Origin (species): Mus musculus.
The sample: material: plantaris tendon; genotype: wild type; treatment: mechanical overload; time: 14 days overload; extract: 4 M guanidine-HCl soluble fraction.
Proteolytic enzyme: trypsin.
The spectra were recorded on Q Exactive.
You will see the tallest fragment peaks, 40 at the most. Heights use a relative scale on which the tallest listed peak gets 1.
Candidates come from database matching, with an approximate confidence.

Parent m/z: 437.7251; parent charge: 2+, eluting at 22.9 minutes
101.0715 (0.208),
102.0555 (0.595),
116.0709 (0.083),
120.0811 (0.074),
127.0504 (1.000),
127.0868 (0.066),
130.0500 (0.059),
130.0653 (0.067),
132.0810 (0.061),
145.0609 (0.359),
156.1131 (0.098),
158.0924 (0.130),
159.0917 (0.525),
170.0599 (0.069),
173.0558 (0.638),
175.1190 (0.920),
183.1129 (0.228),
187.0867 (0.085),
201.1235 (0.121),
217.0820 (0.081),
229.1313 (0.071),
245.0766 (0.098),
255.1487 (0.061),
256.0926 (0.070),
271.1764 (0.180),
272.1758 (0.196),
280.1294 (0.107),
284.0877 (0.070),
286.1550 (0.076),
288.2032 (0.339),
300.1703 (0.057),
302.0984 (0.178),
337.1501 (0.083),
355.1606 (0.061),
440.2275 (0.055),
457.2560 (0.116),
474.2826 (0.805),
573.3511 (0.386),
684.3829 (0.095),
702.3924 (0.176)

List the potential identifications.
GDEVWLR
Reliability: 99%

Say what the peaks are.
- 175.1190: y1
- 288.2032: y2
- 474.2826: y3
- 573.3511: y4
- 702.3924: y5
- 173.0558: b2
- 302.0984: b3
- 158.0924: y1-NH3
- 271.1764: y2-NH3
- 457.2560: y3-NH3
- 684.3829: y5-H2O
- 284.0877: b3-H2O
- 145.0609: a2
- 217.0820: internal-DE-CO
- 245.0766: internal-DE
- 272.1758: internal-WL-CO
- 286.1550: internal-VW
- 300.1703: internal-WL
- 102.0555: E immonium
- 159.0917: W immonium